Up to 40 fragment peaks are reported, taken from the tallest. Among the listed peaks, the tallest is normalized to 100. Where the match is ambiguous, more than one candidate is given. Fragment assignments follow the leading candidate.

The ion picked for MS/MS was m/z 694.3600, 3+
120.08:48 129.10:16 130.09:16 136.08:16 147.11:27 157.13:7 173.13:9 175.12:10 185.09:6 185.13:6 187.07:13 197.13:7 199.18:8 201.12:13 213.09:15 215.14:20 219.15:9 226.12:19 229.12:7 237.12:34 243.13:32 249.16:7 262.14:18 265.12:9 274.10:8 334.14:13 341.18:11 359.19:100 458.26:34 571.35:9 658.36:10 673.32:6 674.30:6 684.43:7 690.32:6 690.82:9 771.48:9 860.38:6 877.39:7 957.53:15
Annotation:
- y_1 +K, 147.11
- y_2 +D, 262.14
- y_3 +P, 359.19
- y_4 +V, 458.26
- y_5 +L, 571.35
- y_6 +L, 684.43
- y_9 +SDA, 957.53
- y_1-H2O, 129.10
- y_1-NH3, 130.09
- y_3-H2O, 341.18
- b_12-NH3++, 690.82
- internal AL-CO, 157.13
- internal PD-CO, 185.09
- internal AL, 185.13
- internal GE, 187.07
- internal VP, 197.13
- internal PD, 213.09
- internal SDA, 274.10
- internal GEF, 334.14
- Imm-F, 120.08
- Imm-Y, 136.08
Putative peptide: YRC[+57.0215]LVGEFVSDALLVPDK (prob. 90%)
Molecular formula: C94H149N23O28S
Precursor error: -3.9 ppm
Matched intensity: 64%
Protein: Amyloid-beta precursor protein (APP, P05067)
Position in protein: 115-132
Protein's organism: Homo sapiens
Order not shown by the fragments: Y1-V9, S10-A12

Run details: Taxonomy: Homo sapiens. How were the ions fragmented? By HCD.